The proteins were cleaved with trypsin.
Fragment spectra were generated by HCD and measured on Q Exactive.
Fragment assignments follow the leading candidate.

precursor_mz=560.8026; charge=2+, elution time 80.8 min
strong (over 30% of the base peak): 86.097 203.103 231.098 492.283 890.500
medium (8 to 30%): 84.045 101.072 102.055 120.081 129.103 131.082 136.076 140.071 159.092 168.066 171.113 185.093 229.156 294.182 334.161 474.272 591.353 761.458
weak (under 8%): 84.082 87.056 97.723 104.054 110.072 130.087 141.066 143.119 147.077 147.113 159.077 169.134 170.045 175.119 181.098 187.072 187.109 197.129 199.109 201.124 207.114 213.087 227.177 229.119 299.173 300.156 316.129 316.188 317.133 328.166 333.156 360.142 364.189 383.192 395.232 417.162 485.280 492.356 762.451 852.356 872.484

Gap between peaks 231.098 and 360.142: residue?
Between the peaks lies a gap of 129.044, matching glutamate (E), for which the residue mass is 129.043.

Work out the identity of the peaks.
147.113 → y1+ +K
294.182 → y2+ +F
395.232 → y3+ +T
492.283 → y4+ +P
591.353 → y5+ +V
761.458 → y7+ +GL
890.500 → y8+ +E
231.098 → b2+ +TE
360.142 → b3+ +E
417.162 → b4+ +G
129.103 → y1-H2O+
130.087 → y1-NH3+
474.272 → y4-H2O+
872.484 → y8-H2O+
213.087 → b2-H2O+
203.103 → a2+
143.119 → int GL-CO
159.077 → int EG-CO
169.134 → int VP-CO
171.113 → int GL
181.098 → int PT-H2O
187.072 → int EG
197.129 → int VP
199.109 → int PT
300.156 → int EGL
84.045 → E-H2O immonium
84.082 → K-NH3 immonium
86.097 → L/I immonium
102.055 → E immonium
120.081 → F immonium

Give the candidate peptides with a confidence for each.
TEEGLVPTFK
Est. probability: 0.99

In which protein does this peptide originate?
Opine dehydrogenase domain-containing protein (NEMVEDRAFT_v1g179381, A7RLH1), residues 318 to 327.

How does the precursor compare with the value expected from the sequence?
We calculate m/z 560.7979, so the error is +8.4 ppm.

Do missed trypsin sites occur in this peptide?
None.

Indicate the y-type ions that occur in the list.
y1, y2, y3, y4, y5, y7 and y8.